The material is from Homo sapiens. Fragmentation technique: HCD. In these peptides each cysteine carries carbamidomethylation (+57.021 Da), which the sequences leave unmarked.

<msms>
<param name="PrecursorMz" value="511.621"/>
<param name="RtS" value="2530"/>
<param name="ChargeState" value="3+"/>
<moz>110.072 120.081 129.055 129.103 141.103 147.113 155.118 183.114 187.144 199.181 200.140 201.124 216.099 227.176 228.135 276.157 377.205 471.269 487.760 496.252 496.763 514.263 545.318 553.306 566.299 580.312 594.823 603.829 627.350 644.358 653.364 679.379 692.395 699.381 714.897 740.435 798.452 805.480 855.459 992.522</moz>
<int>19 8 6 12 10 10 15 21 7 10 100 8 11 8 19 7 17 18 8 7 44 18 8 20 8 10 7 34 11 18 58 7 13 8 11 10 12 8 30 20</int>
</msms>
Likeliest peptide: NIVTLHDIIHTEK
Certainty: confident, 99%
Lower-ranked matches: nothing close
Modified residues: none; Elemental formula: C68H113N19O21; Intensity explained: 76%; Source protein: Cyclin-dependent kinase 16 (CDK16, Q00536); Residues: 222-234
Peak annotations: {"110.072": "imm H", "129.103": "y(1)-18", "147.113": "y(1)", "183.114": "int VT-18", "199.181": "int II-28", "200.140": "a(2)", "201.124": "int VT", "227.176": "int II", "228.135": "b(2)", "276.157": "y(2)", "377.205": "y(3)", "487.760": "y(8)-18^2+", "496.252": "y(4)-18", "496.763": "y(8)^2+", "514.263": "y(4)", "553.306": "y(9)^2+", "594.823": "y(10)-18^2+", "603.829": "y(10)^2+", "627.350": "y(5)", "644.358": "y(11)-18^2+", "653.364": "y(11)^2+", "740.435": "y(6)", "855.459": "y(7)", "992.522": "y(8)"}